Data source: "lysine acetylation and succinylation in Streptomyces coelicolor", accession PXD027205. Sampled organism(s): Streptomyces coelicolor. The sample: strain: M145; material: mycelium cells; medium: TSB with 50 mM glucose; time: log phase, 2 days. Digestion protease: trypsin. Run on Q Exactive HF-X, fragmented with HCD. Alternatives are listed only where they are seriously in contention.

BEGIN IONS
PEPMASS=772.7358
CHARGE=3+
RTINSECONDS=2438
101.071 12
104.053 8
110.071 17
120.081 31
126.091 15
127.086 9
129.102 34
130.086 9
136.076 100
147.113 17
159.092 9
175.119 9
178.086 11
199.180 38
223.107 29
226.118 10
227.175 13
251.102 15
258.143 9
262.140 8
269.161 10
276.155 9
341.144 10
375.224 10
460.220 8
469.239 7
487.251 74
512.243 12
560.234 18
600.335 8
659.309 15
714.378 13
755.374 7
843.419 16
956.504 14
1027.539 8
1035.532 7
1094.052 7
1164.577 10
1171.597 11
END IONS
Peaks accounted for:
- y1, 147.113
- y2, 262.140
- y4, 487.251
- y5, 600.335
- y6, 714.378
- y7, 843.419
- y8, 956.504
- y9, 1027.539
- y11, 1171.597
- b2, 227.175
- y1-H2O, 129.102
- y1-NH3, 130.086
- y4-H2O, 469.239
- a2, 199.180
- internal PQ, 226.118
- internal PK(carb), 269.161
- internal PQD, 341.144
- internal PK(carb)NE, 512.243
- Q immonium, 101.071
- M immonium, 104.053
- F immonium, 120.081
Match: LIPK(carb)NEFLM(ox)GSALENLPQDK
Confidence: about even
Observed mass: 2315.186 Da